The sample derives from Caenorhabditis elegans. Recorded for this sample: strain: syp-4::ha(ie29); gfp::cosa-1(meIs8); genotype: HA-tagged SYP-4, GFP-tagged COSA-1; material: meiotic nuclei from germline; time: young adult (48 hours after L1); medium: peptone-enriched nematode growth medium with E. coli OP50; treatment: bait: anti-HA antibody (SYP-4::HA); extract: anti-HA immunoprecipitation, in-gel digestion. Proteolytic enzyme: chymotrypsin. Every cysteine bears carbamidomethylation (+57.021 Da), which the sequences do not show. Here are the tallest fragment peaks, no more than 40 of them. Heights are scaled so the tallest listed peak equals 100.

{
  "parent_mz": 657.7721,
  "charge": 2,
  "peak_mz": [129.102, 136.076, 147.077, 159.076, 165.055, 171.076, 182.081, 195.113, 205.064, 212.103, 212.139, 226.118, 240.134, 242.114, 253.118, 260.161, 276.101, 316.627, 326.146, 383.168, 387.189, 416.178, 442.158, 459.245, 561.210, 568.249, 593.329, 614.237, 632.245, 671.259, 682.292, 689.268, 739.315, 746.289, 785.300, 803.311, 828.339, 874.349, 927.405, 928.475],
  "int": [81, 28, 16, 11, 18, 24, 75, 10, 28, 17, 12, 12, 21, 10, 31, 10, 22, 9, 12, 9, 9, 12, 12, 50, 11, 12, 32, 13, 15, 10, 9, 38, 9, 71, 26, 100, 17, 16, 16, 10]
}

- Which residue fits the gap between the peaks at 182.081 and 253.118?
  Difference 71.037, in line with alanine (A) (residue mass 71.037).

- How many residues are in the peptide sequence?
  Residues: 17.

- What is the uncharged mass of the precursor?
  1313.530 Da = 2 × (m/z − 1.00728).

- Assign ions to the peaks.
  136.076 (Imm-Y), 159.076 (SA internal), 182.081 (y1), 205.064 (b2), 212.103 (b3-CH4SO), 253.118 (y2), 276.101 (b3), 326.146 (b5-CH4SO), 383.168 (b6-CH4SO), 561.210 (b8), 568.249 (b9-CH4SO), 614.237 (b9-H2O), 632.245 (b9), 671.259 (b10-H2O), 682.292 (b11-CH4SO), 689.268 (b10), 739.315 (b12-CH4SO), 746.289 (b11), 785.300 (b12-H2O), 803.311 (b12), 874.349 (b13)

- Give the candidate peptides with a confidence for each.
  #1 M[+15.9949]GAGGGGGAGGGATSAY, 0.99

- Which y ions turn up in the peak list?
  y1 and y2.